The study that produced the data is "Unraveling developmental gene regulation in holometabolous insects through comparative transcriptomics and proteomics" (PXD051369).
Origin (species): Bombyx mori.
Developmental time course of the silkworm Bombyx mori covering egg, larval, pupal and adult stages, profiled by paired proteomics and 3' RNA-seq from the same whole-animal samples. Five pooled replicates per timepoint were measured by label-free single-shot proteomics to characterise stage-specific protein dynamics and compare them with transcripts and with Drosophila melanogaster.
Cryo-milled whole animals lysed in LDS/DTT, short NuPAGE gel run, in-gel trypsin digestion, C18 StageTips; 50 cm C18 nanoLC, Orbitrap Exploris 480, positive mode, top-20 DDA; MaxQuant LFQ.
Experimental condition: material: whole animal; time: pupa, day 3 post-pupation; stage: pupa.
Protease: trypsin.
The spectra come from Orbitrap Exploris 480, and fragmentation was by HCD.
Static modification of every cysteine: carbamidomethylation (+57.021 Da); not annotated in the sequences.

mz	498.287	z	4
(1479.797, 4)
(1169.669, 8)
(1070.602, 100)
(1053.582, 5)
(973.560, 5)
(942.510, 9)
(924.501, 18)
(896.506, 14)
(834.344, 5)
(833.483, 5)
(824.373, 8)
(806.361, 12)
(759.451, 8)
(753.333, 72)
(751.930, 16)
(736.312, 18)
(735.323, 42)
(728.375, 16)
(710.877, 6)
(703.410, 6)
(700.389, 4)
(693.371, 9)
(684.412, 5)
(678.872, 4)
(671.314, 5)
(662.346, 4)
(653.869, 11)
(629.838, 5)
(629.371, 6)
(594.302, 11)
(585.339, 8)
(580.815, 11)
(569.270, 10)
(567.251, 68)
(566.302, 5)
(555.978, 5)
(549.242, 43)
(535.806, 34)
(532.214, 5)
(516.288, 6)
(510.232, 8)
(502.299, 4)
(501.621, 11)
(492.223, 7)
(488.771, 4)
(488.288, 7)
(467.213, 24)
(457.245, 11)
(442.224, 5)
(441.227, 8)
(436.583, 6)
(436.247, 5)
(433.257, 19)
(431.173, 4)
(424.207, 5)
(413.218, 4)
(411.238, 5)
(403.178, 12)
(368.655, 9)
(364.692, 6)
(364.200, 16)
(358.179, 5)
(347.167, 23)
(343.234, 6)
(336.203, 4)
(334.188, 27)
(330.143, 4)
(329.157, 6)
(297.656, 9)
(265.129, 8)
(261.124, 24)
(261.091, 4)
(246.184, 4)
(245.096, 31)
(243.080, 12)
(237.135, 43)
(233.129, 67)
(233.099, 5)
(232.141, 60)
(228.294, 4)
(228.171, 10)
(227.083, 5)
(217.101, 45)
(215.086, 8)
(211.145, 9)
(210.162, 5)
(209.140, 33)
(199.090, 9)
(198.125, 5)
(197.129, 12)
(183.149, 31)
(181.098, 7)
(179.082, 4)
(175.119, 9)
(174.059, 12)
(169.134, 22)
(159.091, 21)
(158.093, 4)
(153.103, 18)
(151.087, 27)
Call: KVPYPVHVPVDRPYPVK (confidence 0.99)
Mods: none
Share of listed intensity explained: 26%
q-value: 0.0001
Species: Bombyx mori
Order not shown by the fragments: K1-V2, V10-D11, R12-Y14, V16-K17
Peak identities: 210.162 -> b2-18, 211.145 -> b2-17, 228.171 -> b2, 246.184 -> y2, 334.188 -> int. PVH, 336.203 -> int. VHV, 343.234 -> y3, 358.179 -> int. PYP, 411.238 -> b7^2+, 433.257 -> int. PVHV, 436.247 -> y11^3+, 436.583 -> y11^3+ 13C, 457.245 -> int. VPYP, 488.288 -> b4, 501.621 -> y13^3+, 535.806 -> y9^2+, 555.978 -> y14^3+, 585.339 -> b5, 594.302 -> int. PYPVH, 653.869 -> y11^2+, 684.412 -> b6, 693.371 -> int. PYPVHV, 703.410 -> y12^2+, 728.375 -> int. PVDRPY, 751.930 -> y13^2+, 759.451 -> y6, 973.560 -> y8, 1053.582 -> y9-17, 1070.602 -> y9, 1169.669 -> y10